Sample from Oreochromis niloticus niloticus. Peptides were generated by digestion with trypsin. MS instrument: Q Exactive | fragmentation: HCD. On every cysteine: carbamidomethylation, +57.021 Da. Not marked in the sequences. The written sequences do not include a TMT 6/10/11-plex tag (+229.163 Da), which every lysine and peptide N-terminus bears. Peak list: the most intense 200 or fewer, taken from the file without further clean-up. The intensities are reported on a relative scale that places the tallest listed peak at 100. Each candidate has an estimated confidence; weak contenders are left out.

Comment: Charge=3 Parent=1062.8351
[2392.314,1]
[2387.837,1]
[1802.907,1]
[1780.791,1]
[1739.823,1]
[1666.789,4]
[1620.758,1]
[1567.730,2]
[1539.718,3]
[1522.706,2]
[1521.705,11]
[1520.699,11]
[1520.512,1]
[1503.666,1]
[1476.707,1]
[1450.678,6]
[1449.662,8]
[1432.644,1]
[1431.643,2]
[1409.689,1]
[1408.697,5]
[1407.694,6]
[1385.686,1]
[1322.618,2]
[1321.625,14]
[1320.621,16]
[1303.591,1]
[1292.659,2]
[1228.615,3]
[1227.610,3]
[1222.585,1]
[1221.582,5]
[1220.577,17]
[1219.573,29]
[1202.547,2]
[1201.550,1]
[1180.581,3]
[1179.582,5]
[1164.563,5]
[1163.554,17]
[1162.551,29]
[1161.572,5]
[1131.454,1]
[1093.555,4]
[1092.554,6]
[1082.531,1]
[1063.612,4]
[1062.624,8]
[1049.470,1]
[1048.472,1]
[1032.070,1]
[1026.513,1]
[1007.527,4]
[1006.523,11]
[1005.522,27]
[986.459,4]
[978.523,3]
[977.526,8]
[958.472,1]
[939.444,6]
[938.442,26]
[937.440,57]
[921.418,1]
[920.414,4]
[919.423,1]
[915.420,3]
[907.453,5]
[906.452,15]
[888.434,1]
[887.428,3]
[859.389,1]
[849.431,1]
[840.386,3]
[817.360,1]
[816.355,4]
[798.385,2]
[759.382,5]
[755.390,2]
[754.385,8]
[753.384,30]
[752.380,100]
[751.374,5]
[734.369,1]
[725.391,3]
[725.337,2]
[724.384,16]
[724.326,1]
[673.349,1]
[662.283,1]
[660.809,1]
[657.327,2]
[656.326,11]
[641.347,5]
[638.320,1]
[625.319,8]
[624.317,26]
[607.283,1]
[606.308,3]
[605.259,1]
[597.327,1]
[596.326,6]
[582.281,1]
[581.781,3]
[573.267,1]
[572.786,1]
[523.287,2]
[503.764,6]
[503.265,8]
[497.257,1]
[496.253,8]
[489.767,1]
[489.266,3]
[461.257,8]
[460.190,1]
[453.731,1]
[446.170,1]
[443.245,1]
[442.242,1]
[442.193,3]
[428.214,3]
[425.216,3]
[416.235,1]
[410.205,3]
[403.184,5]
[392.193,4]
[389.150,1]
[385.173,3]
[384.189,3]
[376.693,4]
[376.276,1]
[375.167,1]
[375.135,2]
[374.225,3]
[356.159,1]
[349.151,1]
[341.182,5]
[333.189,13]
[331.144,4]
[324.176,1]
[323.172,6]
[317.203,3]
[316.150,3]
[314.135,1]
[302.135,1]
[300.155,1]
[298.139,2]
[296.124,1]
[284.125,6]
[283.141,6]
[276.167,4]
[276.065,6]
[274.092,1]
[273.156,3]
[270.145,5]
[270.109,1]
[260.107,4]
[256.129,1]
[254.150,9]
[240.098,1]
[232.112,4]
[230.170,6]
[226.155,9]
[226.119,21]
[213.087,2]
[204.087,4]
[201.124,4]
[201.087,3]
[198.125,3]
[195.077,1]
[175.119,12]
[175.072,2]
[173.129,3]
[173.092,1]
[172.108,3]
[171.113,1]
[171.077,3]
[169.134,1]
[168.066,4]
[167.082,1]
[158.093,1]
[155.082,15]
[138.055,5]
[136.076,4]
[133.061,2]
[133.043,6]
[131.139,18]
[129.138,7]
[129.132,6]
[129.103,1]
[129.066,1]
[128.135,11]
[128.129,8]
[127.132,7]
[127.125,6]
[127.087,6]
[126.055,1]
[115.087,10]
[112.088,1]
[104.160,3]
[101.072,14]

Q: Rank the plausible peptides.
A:
1. SGSYQPGVSSLDCVAETGPQPSEQYGTR [0.99]

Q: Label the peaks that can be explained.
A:
m/z 101.072: imm. Q
m/z 112.088: imm. R-NH3
m/z 127.087: int(PG-CO)
m/z 127.125: reporter
m/z 127.132: reporter
m/z 128.129: reporter
m/z 128.135: reporter
m/z 129.132: reporter
m/z 129.138: reporter
m/z 131.139: reporter
m/z 133.043: imm. C(cam)
m/z 136.076: imm. Y
m/z 155.082: int(PG)
m/z 158.093: y1-NH3
m/z 171.113: int(VA)
m/z 173.092: int(AE-CO)
m/z 173.129: int(SL-CO)
m/z 175.072: int(SS)
m/z 175.119: y1
m/z 198.125: int(QP-CO)
m/z 201.087: int(AE)
m/z 201.124: int(SL)
m/z 226.119: int(QP)
m/z 230.170: whole tag
m/z 232.112: int(CV-CO)
m/z 254.150: int(PGV)
m/z 256.129: int(TGP)
m/z 260.107: int(CV)
m/z 276.065: int(DC)
m/z 276.167: y2
m/z 283.141: int(QPG)
m/z 284.125: int(AET-H2O)
m/z 296.124: int(PSE-H2O)
m/z 298.139: int(SLD-H2O)
m/z 300.155: int(VAE)
m/z 302.135: int(AET)
m/z 314.135: int(PSE)
m/z 316.150: int(SLD)
m/z 317.203: b1
m/z 323.172: int(PQP)
m/z 324.176: int(PQP) isotope
m/z 331.144: int(CVA)
m/z 333.189: y3
m/z 341.182: int(PGVS)
m/z 349.151: int(QYG)
m/z 374.225: b2
m/z 375.135: int(DCV)
m/z 384.189: int(TGPQ)
m/z 385.173: int(ETGP)
m/z 389.150: int(LDC)
m/z 403.184: int(SSLD)
m/z 410.205: int(PQPS)
m/z 428.214: int(PGVSS)
m/z 442.193: int(QPSE)
m/z 446.170: int(DCVA)
m/z 460.190: int(CVAE)
m/z 461.257: b3
m/z 496.253: y4
m/z 497.257: y4 isotope
m/z 573.267: y10-NH3++
m/z 581.781: y10++
m/z 582.281: y10++ isotope
m/z 596.326: a4
m/z 597.327: a4 isotope
m/z 605.259: int(PSEQY)
m/z 606.308: b4-H2O
m/z 607.283: y5-NH3
m/z 624.317: b4
m/z 625.319: b4 isotope
m/z 660.809: y12++
m/z 662.283: int(PSEQYG)
m/z 724.384: a5
m/z 725.337: y13++
m/z 725.391: a5 isotope
m/z 734.369: b5-H2O
m/z 752.380: b5
m/z 753.384: b5 isotope
m/z 754.385: b5 2nd isotope
m/z 755.390: b5 3rd isotope
m/z 840.386: y7
m/z 849.431: b6
m/z 906.452: b7
m/z 907.453: b7 isotope
m/z 919.423: y8-H2O
m/z 920.414: y8-NH3
m/z 921.418: y8-NH3 isotope
m/z 937.440: y8
m/z 938.442: y8 isotope
m/z 939.444: y8 2nd isotope
m/z 977.526: a8
m/z 978.523: a8 isotope
m/z 1005.522: b8
m/z 1006.523: b8 isotope
m/z 1007.527: b8 2nd isotope
m/z 1048.472: y9-NH3
m/z 1049.470: y9-NH3 isotope
m/z 1092.554: b9
m/z 1093.555: b9 isotope
m/z 1161.572: b10-H2O
m/z 1162.551: y10
m/z 1163.554: y10 isotope
m/z 1164.563: y10 2nd isotope
m/z 1179.582: b10
m/z 1180.581: b10 isotope
m/z 1202.547: y11-NH3
m/z 1219.573: y11
m/z 1220.577: y11 isotope
m/z 1221.582: y11 2nd isotope
m/z 1222.585: y11 3rd isotope
m/z 1303.591: y12-NH3
m/z 1320.621: y12
m/z 1321.625: y12 isotope
m/z 1322.618: y12 2nd isotope
m/z 1407.694: b12
m/z 1408.697: b12 isotope
m/z 1409.689: b12 2nd isotope
m/z 1431.643: y13-H2O
m/z 1432.644: y13-H2O isotope
m/z 1449.662: y13
m/z 1503.666: y14-NH3
m/z 1520.699: y14
m/z 1521.705: y14 isotope
m/z 1522.706: y14 2nd isotope
m/z 1567.730: b13
m/z 1666.789: b14

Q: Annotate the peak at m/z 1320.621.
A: What appears at m/z 1320.621 is y12, namely the last 12 residues (TGPQPSEQYGTR), charge 1+.

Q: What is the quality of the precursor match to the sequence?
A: With a calculated m/z of 1062.8331, the error comes to +1.9 ppm.

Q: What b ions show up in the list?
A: b1, b2, b3, b4, b5, b6, b7, b8, b9, b10, b12, b13 and b14.